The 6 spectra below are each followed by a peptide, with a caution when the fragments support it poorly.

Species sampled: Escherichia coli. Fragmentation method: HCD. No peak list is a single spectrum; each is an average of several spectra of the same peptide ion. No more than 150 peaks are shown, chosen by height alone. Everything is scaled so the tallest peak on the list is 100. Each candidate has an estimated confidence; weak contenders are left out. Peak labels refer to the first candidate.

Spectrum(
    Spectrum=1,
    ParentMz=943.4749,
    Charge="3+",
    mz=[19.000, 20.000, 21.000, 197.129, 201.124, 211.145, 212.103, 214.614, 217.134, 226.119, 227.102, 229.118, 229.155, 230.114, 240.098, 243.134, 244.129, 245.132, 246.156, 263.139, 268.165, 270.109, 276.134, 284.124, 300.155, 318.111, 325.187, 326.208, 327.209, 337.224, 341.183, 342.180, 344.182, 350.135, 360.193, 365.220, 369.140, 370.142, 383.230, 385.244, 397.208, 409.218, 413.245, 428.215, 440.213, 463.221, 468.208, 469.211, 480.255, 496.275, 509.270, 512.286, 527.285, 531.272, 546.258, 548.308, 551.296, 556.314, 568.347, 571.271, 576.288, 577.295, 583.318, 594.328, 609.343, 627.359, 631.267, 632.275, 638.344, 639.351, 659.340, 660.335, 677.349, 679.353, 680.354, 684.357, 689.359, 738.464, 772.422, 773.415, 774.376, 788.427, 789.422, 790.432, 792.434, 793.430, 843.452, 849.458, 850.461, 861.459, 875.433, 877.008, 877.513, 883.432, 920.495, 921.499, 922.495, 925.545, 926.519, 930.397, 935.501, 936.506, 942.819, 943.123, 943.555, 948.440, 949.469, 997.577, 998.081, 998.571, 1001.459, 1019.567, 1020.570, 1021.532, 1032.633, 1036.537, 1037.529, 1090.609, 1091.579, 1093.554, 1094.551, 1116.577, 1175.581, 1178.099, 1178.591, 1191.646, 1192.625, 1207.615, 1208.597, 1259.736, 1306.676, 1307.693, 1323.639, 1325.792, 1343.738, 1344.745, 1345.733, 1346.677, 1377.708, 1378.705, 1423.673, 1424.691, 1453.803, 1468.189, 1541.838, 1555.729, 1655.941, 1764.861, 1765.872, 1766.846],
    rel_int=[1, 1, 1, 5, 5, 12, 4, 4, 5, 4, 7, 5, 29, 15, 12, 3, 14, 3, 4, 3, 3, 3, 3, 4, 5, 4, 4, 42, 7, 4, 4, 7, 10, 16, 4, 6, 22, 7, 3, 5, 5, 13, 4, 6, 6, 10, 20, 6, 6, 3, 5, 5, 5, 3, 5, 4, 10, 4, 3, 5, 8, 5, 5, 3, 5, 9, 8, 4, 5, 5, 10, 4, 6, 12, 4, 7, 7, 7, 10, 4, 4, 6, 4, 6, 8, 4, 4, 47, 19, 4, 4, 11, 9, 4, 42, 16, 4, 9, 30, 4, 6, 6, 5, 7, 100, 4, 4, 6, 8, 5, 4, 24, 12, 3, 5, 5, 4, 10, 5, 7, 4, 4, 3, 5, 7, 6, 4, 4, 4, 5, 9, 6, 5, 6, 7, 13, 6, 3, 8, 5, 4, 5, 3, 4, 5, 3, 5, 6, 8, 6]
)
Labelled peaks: 246.16 y2 | 409.22 y3 | 480.26 y4 | 551.30 y5 | 679.35 y6 | 792.43 y7 | 849.46 y8 | 920.50 y9 | 1019.57 y10 | 1090.61 y11 | 1191.65 y12 | 1306.68 y13 | 1377.71 y14 | 689.36 y14^2 | 350.14 b3 | 463.22 b4 | 677.35 b6 | 790.43 b7 | 861.46 b8 | 1175.58 b11 | 1323.64 b12 | 1764.86 y17-H2O | 883.43 y17-NH3^2 | 659.34 b6-H2O | 772.42 b7-H2O | 843.45 b8-H2O | 660.34 b6-H2O iso1 | 680.35 y6 iso1 | 773.42 b7-H2O iso1 | 793.43 y7 iso1 | 850.46 y8 iso1 | 921.50 y9 iso1 | 922.50 y9 iso2 | 1020.57 y10 iso1 | 1307.69 y13 iso1 | 1378.71 y14 iso1 | 1765.87 y17-H2O iso1
Match: AYDLLTLAQGEF[+0.9840]QADTAVAGLQAAYAR
Estimated confidence: confident, 99%
Formula: C126H194N32O42
Backbone bonds with an ion: 20 of 26
Protein: 2,3-bisphosphoglycerate-independent phosphoglycerate mutase (gpmI, P37689)
Position in protein: 203-229

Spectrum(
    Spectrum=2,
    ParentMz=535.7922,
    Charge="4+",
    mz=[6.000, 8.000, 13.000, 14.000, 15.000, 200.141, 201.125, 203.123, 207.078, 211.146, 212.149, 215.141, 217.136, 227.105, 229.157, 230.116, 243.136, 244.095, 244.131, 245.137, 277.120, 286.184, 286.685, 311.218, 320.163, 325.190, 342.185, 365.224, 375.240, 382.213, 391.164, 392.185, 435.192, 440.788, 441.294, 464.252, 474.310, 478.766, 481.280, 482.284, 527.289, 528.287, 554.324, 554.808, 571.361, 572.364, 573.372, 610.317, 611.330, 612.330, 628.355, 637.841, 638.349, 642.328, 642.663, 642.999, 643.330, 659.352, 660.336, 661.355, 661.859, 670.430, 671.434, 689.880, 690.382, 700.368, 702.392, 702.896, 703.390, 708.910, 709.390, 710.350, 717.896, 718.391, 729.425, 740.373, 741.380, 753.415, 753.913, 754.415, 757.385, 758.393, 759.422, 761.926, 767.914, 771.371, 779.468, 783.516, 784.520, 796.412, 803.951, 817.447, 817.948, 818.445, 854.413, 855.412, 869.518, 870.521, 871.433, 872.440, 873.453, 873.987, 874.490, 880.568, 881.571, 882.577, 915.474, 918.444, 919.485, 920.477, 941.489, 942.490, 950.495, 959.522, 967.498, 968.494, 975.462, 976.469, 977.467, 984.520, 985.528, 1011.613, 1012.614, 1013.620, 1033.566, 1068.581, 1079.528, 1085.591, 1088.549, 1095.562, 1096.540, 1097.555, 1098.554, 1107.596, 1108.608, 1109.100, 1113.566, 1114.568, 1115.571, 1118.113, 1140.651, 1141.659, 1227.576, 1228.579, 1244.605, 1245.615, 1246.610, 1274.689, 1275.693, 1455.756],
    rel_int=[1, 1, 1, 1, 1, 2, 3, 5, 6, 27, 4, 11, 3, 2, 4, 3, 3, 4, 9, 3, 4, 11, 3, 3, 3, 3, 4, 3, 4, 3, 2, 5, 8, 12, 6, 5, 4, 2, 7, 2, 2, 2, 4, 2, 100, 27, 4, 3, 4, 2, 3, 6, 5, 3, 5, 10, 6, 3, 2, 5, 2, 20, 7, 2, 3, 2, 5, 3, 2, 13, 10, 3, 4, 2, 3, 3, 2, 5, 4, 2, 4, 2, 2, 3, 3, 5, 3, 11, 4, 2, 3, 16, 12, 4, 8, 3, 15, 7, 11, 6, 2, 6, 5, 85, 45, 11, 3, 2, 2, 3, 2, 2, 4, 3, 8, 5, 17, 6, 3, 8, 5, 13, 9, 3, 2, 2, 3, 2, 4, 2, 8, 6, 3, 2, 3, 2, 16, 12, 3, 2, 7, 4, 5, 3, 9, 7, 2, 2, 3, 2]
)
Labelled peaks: 375.24 y3 | 474.31 y4 | 571.36 y5 | 286.18 y5^2 | 670.43 y6 | 783.52 y7 | 880.57 y8 | 440.79 y8^2 | 382.21 b4 | 481.28 b5 | 628.36 b6 | 757.39 b7 | 871.43 b8 | 984.52 b9 | 1113.57 b10 | 1033.57 y18-NH3^2 | 464.25 b5-NH3 | 611.33 b6-NH3 | 740.37 b7-NH3 | 854.41 b8-NH3 | 967.50 b9-NH3 | 1095.56 b10-H2O | 1096.54 b10-NH3 | 201.13 int. LS | 211.15 int. PL | 215.14 int. IE-CO | 243.14 int. IE | 244.10 int. EN | 277.12 int. FE | 325.19 int. PLN | 391.16 int. FEN | 700.37 int. PLNVFE | 212.15 int. PL iso1 | 286.69 y5^2 iso1 | 441.29 y8^2 iso1 | 482.28 b5 iso1 | 572.36 y5 iso1 | 573.37 y5 iso2 | 612.33 b6-NH3 iso1 | 671.43 y6 iso1 | 741.38 b7-NH3 iso1 | 758.39 b7 iso1 | 784.52 y7 iso1 | 855.41 b8-NH3 iso1 | 872.44 b8 iso1 | 873.45 b8 iso2 | 881.57 y8 iso1 | 882.58 y8 iso2 | 968.49 b9-NH3 iso1 | 985.53 b9 iso1 | 1097.56 b10-NH3 iso1 | 1098.55 b10-NH3 iso2 | 1114.57 b10 iso1 | 1115.57 b10 iso2
Match: GPLNVFENIEM[+15.9949]PLVPVLSR
Estimated confidence: confident, 99%
Formula: C97H158N24O28S
Backbone bonds with an ion: 13 of 18
Protein: DNA polymerase I (polA, P00582)
Position in protein: 521-539

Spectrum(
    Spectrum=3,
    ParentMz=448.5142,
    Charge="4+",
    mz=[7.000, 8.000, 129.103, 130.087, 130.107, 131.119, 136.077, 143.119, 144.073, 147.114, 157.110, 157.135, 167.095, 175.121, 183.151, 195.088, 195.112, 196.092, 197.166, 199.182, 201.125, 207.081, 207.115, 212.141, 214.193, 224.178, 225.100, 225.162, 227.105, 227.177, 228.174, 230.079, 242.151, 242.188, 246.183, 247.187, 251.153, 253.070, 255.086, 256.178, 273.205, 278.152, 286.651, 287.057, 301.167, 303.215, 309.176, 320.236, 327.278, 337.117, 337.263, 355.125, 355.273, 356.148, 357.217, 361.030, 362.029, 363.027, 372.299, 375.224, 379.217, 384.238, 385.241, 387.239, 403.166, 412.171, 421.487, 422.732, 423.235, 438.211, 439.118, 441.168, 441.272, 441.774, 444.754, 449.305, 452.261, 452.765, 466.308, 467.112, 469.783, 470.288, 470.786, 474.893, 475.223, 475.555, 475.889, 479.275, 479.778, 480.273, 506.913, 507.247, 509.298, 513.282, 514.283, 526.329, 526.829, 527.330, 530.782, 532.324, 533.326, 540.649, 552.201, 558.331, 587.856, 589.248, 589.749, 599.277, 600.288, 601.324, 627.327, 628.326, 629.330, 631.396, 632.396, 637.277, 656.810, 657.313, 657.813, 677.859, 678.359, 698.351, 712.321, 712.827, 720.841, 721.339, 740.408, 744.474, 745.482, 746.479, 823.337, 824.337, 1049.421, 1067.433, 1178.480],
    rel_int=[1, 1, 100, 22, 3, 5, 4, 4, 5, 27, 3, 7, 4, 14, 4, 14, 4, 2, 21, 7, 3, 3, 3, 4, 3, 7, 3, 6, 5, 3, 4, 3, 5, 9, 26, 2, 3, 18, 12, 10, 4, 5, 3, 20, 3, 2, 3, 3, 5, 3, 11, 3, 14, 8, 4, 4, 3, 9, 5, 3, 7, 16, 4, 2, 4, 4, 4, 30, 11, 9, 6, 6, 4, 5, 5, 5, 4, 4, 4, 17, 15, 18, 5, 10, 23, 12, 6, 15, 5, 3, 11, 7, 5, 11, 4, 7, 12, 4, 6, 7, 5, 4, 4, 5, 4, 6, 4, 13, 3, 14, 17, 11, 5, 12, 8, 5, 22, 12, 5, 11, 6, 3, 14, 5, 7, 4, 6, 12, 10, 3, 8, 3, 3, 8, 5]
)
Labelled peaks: 175.12 y1 | 303.22 y2 | 532.32 y4 | 631.40 y5 | 744.47 y6 | 441.27 y7^2 | 469.78 y8^2 | 526.33 y9^2 | 256.18 b2 | 384.24 b3 | 513.28 b4 | 627.33 b5 | 740.41 b6 | 157.11 y1-H2O | 385.24 b3 iso1 | 514.28 b4 iso1 | 628.33 b5 iso1 | 629.33 b5 iso2 | 632.40 y5 iso1 | 745.48 y6 iso1 | 746.48 y6 iso2
Match: RVQENLIGHLVTQKR
Estimated confidence: probable, 90%
Formula: C77H135N27O22
Backbone bonds with an ion: 12 of 14
Protein: Protein Syd (syd, P0A8U0)
Position in protein: 111-125

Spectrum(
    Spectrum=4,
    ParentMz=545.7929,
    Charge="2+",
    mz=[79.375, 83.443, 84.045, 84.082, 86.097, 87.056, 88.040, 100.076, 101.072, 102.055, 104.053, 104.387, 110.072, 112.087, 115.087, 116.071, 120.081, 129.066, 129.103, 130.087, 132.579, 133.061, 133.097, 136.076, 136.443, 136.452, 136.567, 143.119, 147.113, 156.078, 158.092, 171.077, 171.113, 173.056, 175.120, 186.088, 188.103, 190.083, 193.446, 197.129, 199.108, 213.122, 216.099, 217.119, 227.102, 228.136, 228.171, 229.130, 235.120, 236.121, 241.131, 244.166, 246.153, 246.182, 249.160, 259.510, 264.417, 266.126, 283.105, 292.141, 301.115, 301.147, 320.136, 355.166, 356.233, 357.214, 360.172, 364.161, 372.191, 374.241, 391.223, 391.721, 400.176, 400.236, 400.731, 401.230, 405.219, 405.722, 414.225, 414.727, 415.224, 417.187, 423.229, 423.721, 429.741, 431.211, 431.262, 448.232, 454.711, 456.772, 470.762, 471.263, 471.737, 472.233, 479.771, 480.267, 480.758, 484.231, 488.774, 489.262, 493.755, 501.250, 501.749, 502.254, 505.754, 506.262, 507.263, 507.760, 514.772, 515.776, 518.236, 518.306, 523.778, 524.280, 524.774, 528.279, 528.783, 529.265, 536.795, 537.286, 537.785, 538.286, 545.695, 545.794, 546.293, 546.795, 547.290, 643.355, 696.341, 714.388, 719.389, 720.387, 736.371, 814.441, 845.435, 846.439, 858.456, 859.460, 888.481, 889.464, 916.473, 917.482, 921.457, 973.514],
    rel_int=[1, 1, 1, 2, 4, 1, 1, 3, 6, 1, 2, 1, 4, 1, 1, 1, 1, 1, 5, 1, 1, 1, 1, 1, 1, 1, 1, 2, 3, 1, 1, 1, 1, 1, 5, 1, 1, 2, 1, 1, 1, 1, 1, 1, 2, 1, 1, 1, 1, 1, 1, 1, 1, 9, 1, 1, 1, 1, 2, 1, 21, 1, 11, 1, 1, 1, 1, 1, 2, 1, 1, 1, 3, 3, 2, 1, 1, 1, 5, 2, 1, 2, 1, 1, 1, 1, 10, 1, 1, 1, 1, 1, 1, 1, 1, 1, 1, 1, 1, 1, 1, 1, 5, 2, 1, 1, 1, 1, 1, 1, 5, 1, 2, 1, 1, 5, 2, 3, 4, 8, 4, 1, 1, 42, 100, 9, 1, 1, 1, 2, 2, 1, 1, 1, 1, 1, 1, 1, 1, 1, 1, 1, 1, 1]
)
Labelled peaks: 175.12 y1 | 246.15 y2 | 448.23 y4 | 719.39 y7 | 488.77 y9^2 | 216.10 b2 | 643.36 b6 | 714.39 b7 | 845.44 b8 | 423.23 b8^2 | 916.47 b9 | 158.09 y1-NH3 | 229.13 y2-NH3 | 360.17 y3-NH3 | 431.21 y4-NH3 | 858.46 y8-NH3 | 429.74 y8-NH3^2 | 479.77 y9-H2O^2 | 355.17 b3-NH3 | 87.06 a1 | 188.10 a2 | 888.48 a9 | 536.80 precursor-H2O^2 | 537.29 precursor-NH3^2 | 545.79 precursor^2 | 86.10 L/I immonium | 104.05 M immonium | 112.09 R-NH3 immonium | 480.27 y9-H2O^2 iso1 | 537.79 precursor-NH3^2 iso1 | 538.29 precursor-NH3^2 iso2 | 720.39 y7 iso1 | 846.44 b8 iso1 | 859.46 y8-NH3 iso1 | 917.48 b9 iso1
Match: NTRGTLAMAR
Estimated confidence: possible, 50%
Runners-up: NTRGTIAMAR [possible, 50%]

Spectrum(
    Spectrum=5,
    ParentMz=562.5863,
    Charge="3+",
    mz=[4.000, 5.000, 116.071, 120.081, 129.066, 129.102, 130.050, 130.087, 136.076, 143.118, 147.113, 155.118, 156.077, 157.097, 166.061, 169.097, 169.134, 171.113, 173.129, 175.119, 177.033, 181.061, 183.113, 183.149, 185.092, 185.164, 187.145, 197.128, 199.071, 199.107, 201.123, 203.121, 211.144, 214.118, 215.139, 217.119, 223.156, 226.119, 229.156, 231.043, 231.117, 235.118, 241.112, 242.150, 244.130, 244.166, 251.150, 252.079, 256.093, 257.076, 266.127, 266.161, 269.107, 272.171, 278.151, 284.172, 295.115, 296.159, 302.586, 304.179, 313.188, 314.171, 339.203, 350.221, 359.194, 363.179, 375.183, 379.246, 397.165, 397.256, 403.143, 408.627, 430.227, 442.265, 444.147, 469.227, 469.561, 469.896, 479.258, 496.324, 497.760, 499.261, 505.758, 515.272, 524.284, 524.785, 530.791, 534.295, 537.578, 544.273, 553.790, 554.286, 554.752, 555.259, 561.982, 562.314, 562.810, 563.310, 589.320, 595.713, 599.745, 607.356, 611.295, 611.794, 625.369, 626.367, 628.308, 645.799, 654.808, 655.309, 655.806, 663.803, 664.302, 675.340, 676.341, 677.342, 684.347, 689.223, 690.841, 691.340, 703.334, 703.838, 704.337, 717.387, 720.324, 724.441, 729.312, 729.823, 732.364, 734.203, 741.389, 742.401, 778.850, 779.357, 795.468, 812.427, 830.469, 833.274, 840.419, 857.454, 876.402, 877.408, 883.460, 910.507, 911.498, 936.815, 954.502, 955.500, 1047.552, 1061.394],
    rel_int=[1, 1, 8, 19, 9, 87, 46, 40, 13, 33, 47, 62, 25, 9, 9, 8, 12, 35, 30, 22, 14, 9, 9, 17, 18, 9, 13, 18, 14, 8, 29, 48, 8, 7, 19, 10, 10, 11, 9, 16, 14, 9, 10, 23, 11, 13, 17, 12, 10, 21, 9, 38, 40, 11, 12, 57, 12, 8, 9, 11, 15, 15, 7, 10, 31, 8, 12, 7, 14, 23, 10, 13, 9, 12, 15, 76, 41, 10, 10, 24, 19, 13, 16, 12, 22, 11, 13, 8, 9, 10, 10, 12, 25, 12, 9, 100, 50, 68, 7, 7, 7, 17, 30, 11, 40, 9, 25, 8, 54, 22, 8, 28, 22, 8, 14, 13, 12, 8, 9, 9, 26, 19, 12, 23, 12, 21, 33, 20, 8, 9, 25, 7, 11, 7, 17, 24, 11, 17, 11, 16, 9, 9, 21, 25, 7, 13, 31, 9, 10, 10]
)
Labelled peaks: 147.11 y1 | 284.17 y2 | 397.26 y3 | 496.32 y4 | 625.37 y5 | 313.19 y5^2 | 724.44 y6 | 795.47 y7 | 910.51 y8 | 1047.55 y9 | 524.28 y9^2 | 231.12 b2 | 1061.39 b7 | 595.71 b8^2 | 129.10 y1-H2O | 130.09 y1-NH3 | 266.16 y2-H2O | 379.25 y3-H2O | 607.36 y5-H2O | 304.18 y5-H2O^2 | 515.27 y9-H2O^2 | 203.12 a2 | 350.22 int. VLH | 479.26 int. EVLH | 524.79 y9^2 iso1 | 626.37 y5 iso1 | 911.50 y8 iso1
Match: VMC[+305.0682]HDAVEVLHK
Estimated confidence: confident, 99%
Formula: C69H112N20O23S3
Backbone bonds with an ion: 10 of 11
Protein: tRNA (guanine-N(7)-)-methyltransferase (trmB, P0A8I5)
Position in protein: 117-128

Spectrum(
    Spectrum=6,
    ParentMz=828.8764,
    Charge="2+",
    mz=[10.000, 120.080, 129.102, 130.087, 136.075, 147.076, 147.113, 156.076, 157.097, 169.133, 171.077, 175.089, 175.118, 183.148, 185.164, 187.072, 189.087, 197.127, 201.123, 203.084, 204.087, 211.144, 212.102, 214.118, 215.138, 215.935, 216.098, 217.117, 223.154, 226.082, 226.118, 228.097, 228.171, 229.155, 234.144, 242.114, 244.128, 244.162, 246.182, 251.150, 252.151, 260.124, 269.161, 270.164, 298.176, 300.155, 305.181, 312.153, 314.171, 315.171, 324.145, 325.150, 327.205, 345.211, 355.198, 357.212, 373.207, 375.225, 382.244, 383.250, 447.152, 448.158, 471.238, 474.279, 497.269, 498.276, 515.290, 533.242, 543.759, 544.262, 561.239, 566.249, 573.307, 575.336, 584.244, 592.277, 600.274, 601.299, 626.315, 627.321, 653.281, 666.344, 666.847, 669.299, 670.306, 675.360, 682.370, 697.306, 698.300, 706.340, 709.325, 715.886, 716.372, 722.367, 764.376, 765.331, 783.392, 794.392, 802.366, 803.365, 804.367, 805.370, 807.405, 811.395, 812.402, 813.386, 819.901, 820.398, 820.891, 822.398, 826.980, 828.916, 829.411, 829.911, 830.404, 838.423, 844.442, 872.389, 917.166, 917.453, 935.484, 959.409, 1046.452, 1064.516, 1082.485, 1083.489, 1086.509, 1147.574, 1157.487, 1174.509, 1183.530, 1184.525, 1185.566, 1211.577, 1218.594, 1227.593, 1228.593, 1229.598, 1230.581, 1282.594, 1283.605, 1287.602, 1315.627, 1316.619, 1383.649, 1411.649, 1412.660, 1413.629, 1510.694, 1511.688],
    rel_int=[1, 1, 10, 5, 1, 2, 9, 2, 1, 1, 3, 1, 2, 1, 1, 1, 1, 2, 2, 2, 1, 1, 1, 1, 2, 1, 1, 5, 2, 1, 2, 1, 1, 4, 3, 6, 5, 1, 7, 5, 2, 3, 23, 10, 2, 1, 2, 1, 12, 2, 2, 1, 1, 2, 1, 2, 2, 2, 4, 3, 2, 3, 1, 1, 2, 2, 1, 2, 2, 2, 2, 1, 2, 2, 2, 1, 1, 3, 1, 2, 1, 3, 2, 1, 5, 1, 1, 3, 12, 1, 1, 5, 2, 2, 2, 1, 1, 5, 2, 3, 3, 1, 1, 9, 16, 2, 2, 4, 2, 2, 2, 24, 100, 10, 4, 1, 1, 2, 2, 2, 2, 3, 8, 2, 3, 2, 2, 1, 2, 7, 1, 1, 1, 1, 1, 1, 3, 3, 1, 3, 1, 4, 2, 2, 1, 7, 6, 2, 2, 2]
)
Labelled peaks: 147.11 y1 | 234.14 y2 | 305.18 y3 | 675.36 y6 | 822.40 y7 | 935.48 y8 | 1064.52 y9 | 1211.58 y10 | 1282.59 y11 | 1411.65 y12 | 189.09 b2 | 129.10 y1-H2O | 130.09 y1-NH3 | 217.12 y2-NH3 | 1147.57 y10-CH4SO | 1218.59 y11-CH4SO | 697.31 y12-H2O^2 | 171.08 b2-H2O | 228.10 b3-H2O | 1283.61 y11 iso1 | 1412.66 y12 iso1
Match: STGEAM[+15.9949]ELM[+15.9949]EQLASK
Estimated confidence: confident, 99%
Formula: C66H113N17O28S2
Backbone bonds with an ion: 11 of 14
Protein: Multidrug efflux pump subunit AcrB (acrB, P31224)
Position in protein: 836-850